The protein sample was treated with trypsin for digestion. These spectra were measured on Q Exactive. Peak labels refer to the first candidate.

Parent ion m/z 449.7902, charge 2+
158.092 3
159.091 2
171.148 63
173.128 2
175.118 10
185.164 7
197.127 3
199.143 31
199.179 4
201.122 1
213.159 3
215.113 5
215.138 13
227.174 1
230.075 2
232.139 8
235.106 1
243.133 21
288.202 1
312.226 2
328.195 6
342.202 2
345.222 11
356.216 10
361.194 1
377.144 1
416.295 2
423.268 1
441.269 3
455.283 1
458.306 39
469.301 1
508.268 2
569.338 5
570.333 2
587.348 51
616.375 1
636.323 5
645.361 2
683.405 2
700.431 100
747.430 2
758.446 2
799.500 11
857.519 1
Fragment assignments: none
Best match: unassigned